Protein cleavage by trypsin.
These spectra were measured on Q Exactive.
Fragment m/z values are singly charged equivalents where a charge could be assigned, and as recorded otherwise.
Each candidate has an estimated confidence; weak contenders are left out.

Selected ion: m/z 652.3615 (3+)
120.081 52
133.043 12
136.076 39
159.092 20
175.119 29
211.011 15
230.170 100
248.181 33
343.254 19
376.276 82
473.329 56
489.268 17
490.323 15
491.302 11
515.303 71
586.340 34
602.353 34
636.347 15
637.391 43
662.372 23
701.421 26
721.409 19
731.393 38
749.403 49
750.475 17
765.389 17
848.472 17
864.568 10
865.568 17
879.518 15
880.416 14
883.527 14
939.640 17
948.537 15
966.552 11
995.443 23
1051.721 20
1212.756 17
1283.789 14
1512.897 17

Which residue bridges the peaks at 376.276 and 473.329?
Gap of 97.053 observed, consistent with residue mass 97.053 for proline (P).

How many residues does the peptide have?
Length: 12 residues.

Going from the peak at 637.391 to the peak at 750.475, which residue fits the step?
The residue mass of leucine or isoleucine (L/I) is 113.084, which matches the gap of 113.084.

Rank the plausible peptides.
[+229.1629]-LFFIESIC[+57.0215]NEPK[+229.1629] (very strong)

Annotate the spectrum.
120.081 → imm(F)
133.043 → imm(C(cam))
230.170 → intact tag
343.254 → b1
376.276 → y1
473.329 → y2
490.323 → b2
637.391 → b3
750.475 → b4
879.518 → b5
948.537 → b6-H2O
966.552 → b6